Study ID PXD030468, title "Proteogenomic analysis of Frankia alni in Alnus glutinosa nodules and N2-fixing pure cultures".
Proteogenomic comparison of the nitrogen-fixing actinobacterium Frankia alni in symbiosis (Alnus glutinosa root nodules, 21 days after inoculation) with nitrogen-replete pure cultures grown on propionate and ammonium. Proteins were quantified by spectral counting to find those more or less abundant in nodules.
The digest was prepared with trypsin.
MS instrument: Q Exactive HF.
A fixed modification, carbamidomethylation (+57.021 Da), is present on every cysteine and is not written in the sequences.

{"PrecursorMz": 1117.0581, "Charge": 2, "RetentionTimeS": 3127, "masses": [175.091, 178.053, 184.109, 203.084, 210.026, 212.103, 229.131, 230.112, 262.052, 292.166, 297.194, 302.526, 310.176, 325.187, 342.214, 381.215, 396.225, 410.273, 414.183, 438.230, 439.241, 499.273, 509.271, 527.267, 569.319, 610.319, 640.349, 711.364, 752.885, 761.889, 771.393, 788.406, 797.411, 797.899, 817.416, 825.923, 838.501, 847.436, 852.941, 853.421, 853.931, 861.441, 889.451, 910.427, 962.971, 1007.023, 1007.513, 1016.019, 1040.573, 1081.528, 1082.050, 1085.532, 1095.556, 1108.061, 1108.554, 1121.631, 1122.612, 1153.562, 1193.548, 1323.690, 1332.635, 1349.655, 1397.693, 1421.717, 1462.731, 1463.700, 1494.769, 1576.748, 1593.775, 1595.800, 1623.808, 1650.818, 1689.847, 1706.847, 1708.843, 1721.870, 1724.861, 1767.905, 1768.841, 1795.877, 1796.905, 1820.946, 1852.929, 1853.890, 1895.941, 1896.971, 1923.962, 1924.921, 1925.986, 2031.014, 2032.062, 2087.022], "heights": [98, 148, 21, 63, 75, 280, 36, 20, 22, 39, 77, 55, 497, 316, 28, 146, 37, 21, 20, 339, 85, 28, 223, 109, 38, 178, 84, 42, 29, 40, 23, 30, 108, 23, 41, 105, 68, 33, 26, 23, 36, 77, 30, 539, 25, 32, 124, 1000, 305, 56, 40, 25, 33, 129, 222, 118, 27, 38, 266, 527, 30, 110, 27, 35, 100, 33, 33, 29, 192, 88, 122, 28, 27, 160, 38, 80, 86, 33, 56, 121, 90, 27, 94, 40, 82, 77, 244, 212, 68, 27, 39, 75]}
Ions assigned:
310.176,y2
381.215,y3
438.230,y4
509.271,y5
610.319,y6
853.421,y8
910.427,y9
1193.548,y12
1349.655,y13
1462.731,y14
1593.775,y15
1706.847,y16
853.931,y16++
2031.014,y19
1016.019,y19++
1081.528,y20++
203.084,b2
414.183,b4
527.267,b5
640.349,b6
771.393,b7
1040.573,b9
569.319,b10++
1323.690,b12
1494.769,b14
1623.808,b15
1724.861,b16
1795.877,b17
1852.929,b18
1923.962,b19
2087.022,b20
292.166,y2-H2O
1332.635,y13-NH3
1576.748,y15-NH3
1689.847,y16-NH3
1007.023,y19-H2O++
1007.513,y19-NH3++
889.451,b17-H2O++
175.091,a2
499.273,a5
1595.800,a15
1895.941,a19
1108.061,prec-H2O++
1108.554,prec-NH3++
184.109,internal PN-CO
212.103,internal PN
230.112,internal TAG
325.187,internal PNI
Best candidate: AMPNILMLRPADGNETAGAYK
Estimated confidence: firm, 99%
Mass error: -0.7 ppm
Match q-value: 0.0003
Neutral mass: 2232.102 Da
Order taken from the database: P3-N4, A11-D12